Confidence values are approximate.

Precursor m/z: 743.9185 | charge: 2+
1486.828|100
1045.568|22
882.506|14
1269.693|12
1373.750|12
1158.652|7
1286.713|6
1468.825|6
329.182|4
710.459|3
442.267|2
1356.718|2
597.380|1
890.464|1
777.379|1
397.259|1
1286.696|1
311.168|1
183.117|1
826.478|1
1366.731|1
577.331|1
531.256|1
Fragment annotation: y3 397.259, y4 597.380, y5 710.459, y7 882.506, y8 1045.568, y9 1158.652, y10 1286.713, y11 1373.750, b3 329.182, b4 442.267, b7 777.379, b8 890.464, y10-NH3 1269.693, y11-NH3 1356.718, b3-H2O 311.168, parent 1486.828
Peptide: ISQLYGDLK[Lactyl]HLK (confidence 90%)
Chemical formula: C68H111N17O20
Intensity explained: 94%
Protein match: Succinate dehydrogenase [ubiquinone] flavoprotein subunit, mitochondrial (Sdha, Q8K2B3)
Location: 539-550
Taxon: Mus musculus
Measured neutral mass: 1485.822 Da
Residues the ladder does not order: G6-D7, H10-K12

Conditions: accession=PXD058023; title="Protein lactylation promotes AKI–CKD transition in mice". Sample species: Mus musculus. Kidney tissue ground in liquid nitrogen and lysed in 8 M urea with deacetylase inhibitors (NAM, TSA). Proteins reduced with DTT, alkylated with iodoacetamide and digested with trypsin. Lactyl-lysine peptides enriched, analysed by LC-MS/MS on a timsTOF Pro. Sample conditions: material: kidney. Digested with trypsin. For these measurements the instrument was timsTOF Pro. Processing: isotope clusters collapsed and converted to charge 1; other peaks left as measured.